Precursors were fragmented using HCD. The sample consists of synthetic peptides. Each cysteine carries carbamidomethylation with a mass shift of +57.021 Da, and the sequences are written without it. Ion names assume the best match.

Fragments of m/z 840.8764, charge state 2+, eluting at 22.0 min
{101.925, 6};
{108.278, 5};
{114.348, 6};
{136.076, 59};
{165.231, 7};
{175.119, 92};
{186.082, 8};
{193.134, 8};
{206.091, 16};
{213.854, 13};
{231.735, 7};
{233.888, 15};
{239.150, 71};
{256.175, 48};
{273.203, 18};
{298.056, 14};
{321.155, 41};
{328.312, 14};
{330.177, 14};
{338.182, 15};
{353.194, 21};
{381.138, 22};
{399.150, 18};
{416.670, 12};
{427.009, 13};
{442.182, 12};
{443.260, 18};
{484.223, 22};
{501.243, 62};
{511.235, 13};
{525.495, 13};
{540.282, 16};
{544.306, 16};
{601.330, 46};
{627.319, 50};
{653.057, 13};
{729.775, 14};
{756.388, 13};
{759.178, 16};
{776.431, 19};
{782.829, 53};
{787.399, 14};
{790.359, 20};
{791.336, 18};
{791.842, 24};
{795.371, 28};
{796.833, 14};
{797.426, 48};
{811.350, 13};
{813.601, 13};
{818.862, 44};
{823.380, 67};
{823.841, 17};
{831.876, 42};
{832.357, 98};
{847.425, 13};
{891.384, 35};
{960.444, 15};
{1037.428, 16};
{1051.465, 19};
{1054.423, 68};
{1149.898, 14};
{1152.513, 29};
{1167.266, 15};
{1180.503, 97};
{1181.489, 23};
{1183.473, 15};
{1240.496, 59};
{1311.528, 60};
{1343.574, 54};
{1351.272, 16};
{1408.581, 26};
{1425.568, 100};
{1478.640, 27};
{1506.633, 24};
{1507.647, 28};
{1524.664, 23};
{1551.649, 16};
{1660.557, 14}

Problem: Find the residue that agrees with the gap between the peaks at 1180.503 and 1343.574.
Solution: The two peaks differ by 163.071; this matches tyrosine (Y), residue mass 163.063.

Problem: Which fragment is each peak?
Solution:
y1 +R: 175.119
y2 +Y: 338.182
y3 +Y: 501.243
y7: 1054.423
y8 +E: 1183.473
y9 +G: 1240.496
y10 +A: 1311.528
y11 +N: 1425.568
y12(2+) +R: 791.336
b2 +VR: 256.175
b6: 627.319
b9 +YTC: 1051.465
b10 +E: 1180.503
b11 +Y: 1343.574
b12 +Y: 1506.633
y2-NH3: 321.155
y3-NH3: 484.223
y12-NH3(2+): 782.829
b2-NH3: 239.150
b3-NH3: 353.194
a10: 1152.513
a12: 1478.640
parent-H2O(2+): 831.876
parent-NH3(2+): 832.357
Imm-Y: 136.076
y12(2+) iso1: 791.842
b12 iso1: 1507.647

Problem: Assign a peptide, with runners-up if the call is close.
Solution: {"VRNAGEYTCEYYR": 0.99}